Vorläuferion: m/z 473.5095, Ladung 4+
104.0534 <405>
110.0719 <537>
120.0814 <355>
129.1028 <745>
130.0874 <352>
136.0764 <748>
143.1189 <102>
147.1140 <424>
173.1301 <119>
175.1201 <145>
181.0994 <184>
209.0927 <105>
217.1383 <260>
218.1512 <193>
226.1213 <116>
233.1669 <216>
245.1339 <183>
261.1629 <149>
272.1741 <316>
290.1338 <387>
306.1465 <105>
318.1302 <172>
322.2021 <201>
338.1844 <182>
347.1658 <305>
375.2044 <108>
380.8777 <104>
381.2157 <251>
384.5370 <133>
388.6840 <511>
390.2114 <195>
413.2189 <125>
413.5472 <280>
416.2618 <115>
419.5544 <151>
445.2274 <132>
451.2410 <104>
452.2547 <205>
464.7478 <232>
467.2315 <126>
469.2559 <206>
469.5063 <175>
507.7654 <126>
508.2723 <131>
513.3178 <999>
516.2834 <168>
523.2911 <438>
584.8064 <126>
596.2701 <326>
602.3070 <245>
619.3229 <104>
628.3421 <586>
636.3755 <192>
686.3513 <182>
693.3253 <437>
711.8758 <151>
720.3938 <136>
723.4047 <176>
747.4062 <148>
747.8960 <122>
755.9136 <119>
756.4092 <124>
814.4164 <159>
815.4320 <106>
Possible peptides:
1. KNKFGLDIDHSLAAYAK (99%)
Molecular formula: C86H135N23O25
Bond coverage: 9 of 16
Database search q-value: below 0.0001
Protein match: Diaminopimelate decarboxylase (lysA, A0A4P6HKB5)
Observed mass: 1890.009 Da
Matched peaks:
110.07 imm(H)
120.08 imm(F)
129.10 y_1-H2O+
130.09 y_1-NH3+
136.08 imm(Y)
147.11 y_1+
218.15 y_2+
226.12 b_2-NH3+
306.15 AAY internal
338.18 HSL internal
381.22 y_3+
390.21 b_10+++
452.25 y_4+
469.26 precursor-NH3++++
469.51 precursor-NH3++++ isotope
507.77 b_9-NH3++
516.28 b_9++
523.29 y_5+
602.31 y_11++
619.32 b_11-H2O++
636.38 y_6+
711.88 b_13-NH3++
720.39 b_13++
723.40 y_7+
755.91 b_14++
756.41 b_14++ isotope

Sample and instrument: Digestion protease: trypsin. The instrument in this experiment was Orbitrap Exploris 480; ions were fragmented by HCD.